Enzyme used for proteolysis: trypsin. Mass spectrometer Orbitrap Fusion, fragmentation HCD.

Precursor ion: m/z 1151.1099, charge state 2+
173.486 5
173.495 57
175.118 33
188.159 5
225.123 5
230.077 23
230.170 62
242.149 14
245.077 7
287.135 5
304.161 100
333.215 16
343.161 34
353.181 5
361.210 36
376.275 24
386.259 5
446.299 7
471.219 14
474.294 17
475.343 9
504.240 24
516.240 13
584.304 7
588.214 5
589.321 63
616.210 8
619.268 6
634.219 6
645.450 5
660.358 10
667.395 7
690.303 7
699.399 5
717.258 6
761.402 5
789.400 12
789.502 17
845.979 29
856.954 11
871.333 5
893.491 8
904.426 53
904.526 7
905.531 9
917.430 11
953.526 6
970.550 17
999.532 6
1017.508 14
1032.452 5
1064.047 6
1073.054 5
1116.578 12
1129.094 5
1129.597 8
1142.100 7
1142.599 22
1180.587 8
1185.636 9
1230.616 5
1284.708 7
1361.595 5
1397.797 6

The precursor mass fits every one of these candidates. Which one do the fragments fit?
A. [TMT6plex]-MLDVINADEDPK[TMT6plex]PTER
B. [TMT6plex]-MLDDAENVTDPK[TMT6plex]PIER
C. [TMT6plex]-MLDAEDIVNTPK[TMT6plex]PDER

Pick C, [TMT6plex]-MLDAEDIVNTPK[TMT6plex]PDER. Matched fragment ions of the b and y series: 9 for A, 11 for B and 21 for C.

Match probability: 99%
Explained peaks:
175.12 → y1
230.17 → intact tag
245.08 → internal ED
287.14 → y2-NH3
304.16 → y2
333.22 → a1
361.21 → b1
446.30 → a2
474.29 → b2
516.24 → y4
589.32 → b3
660.36 → b4
667.40 → internal PK[TMT6plex]PD
699.40 → y10++
761.40 → a5
789.40 → b5
856.95 → y13++
893.49 → b12++
904.43 → b6
953.53 → y6-NH3
970.55 → y6
999.53 → b14++
1017.51 → b7
1064.05 → b15++
1116.58 → b8
1142.10 → p-H2O++
1142.60 → p-NH3++
1185.64 → y8
1230.62 → b9
1284.71 → y9
1397.80 → y10